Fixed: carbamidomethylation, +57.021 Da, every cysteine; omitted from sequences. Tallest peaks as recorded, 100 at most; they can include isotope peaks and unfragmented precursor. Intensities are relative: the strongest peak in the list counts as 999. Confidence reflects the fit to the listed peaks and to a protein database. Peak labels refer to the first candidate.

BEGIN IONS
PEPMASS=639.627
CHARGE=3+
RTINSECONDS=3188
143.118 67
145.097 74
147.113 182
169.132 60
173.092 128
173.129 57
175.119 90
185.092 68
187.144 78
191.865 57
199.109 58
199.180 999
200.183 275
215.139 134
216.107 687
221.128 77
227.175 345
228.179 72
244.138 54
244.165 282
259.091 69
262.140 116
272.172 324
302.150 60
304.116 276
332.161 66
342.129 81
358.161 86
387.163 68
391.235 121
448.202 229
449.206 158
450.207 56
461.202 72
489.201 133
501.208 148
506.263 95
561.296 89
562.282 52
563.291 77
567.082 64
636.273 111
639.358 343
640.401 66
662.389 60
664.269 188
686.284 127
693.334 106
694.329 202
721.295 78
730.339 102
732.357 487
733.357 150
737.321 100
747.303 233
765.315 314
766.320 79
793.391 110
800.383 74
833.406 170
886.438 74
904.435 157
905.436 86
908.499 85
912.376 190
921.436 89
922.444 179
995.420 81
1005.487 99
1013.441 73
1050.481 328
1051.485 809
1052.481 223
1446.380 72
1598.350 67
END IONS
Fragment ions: 147.11 y1 +K | 244.17 y2 +P | 391.24 y3 +F | 506.26 y4 +D | 732.36 y6 +PE | 833.41 y7 +T | 904.44 y8 +A | 1005.49 y9 +T | 387.16 b3 +RDD | 501.21 b5 +GG | 664.27 b6 +Y | 765.32 b7 +T | 912.38 b8 +F | 1013.44 b9 +T | 886.44 y8-H2O | 747.30 b7-H2O | 995.42 b9-H2O | 244.14 a2 | 636.27 a6 | 737.32 a7 | 342.13 int(PED) | 489.20 int(PEDF) | 733.36 y6 iso1 | 766.32 b7 iso1 | 905.44 y8 iso1
Rank 1: RDDGGYTFTATPEDFPK
Certainty: very strong
Elemental formula: C85H121N21O30; Monoisotopic mass: 1915.8588 Da; Share of listed intensity explained: 31%; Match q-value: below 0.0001; Protein: Transducin beta-like protein 2 (TBL2, Q0P5H6); Protein positions: 169-185; Protein's organism: Bos taurus; Measured neutral mass: 1915.859 Da

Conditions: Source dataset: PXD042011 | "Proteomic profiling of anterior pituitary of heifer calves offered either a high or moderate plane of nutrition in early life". The sample is from Bos taurus. Digested with trypsin. Fragmentation: HCD; instrument: Q Exactive HF.